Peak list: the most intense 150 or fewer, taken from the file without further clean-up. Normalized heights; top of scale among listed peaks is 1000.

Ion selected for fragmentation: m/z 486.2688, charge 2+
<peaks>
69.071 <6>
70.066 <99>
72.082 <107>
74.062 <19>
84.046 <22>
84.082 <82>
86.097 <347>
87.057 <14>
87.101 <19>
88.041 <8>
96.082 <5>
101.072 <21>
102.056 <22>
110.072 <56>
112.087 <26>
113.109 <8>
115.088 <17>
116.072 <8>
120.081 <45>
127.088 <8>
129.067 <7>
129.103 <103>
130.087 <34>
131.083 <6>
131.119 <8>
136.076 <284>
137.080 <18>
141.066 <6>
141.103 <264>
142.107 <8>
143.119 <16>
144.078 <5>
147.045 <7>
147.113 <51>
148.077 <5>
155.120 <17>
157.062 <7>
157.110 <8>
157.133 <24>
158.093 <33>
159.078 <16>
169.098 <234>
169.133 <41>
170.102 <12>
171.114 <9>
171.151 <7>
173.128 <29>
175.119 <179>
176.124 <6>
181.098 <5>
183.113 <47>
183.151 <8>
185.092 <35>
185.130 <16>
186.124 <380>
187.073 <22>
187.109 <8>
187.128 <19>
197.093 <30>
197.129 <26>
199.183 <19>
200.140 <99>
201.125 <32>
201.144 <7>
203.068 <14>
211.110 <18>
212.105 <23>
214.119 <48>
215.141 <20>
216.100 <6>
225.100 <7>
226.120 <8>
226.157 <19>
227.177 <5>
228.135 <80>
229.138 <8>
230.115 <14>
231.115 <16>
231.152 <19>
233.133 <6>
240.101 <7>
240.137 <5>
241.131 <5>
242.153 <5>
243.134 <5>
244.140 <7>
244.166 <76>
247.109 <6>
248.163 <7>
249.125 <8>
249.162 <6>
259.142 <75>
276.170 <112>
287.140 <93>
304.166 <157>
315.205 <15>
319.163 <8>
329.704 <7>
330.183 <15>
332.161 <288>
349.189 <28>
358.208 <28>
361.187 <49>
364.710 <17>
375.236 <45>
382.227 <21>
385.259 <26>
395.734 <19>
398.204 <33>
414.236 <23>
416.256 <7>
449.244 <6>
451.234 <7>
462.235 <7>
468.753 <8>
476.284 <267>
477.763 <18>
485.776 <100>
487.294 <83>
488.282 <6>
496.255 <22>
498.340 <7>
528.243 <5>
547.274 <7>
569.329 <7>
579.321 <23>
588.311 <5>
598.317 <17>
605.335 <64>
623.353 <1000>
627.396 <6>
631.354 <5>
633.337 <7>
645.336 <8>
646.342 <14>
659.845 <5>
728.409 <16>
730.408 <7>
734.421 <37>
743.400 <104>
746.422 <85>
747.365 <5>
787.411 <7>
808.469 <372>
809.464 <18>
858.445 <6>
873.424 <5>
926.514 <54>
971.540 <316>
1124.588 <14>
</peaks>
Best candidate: YK(+57.02)FTVTR, probability 70%; or (+57.02)-YKFTVTR, probability 15%
Protein match: Biotin carboxylase (SMACR_09567, A0A8S8ZG96)
Observed mass: 970.523 Da
Fragment annotation (first sequence):
72.082: imm(V)
74.062: imm(T)
112.087: imm(R-NH3)
120.081: imm(F)
136.076: imm(Y)
137.080: imm(Y) iso1
157.110: y1-H2O
158.093: y1-NH3
173.128: internal TV-CO
175.119: y1
176.124: y1 iso1
183.113: internal TV-H2O
201.125: internal TV
231.115: internal FT-H2O
249.125: internal FT
259.142: y2-NH3
276.170: y2
332.161: b2-NH3
349.189: b2
358.208: y3-NH3
375.236: y3
395.734: y6-H2O++
449.244: internal FTVT
476.284: y4
496.255: b3
623.353: y5
808.469: y6
971.540: precursor

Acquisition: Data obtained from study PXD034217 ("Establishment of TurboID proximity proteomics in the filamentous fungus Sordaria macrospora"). Biological source: Sordaria macrospora. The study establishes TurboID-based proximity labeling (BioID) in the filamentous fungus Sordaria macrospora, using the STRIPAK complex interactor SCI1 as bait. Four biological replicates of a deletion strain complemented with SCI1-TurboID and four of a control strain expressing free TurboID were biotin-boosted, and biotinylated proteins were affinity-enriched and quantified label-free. Sample details: material: mycelium; medium: Sordaria Westergaard's medium with 50 nM biotin and 40 mg/L arginine; time: 4 days growth; treatment: biotin boost 10 µM, 30 min; extract: biotin affinity purification (Strep-Tactin). Enzyme: trypsin. The instrument was Q Exactive HF. Peaks come from MaxQuant's processed lists, in which most multiply charged fragments are given as 1+.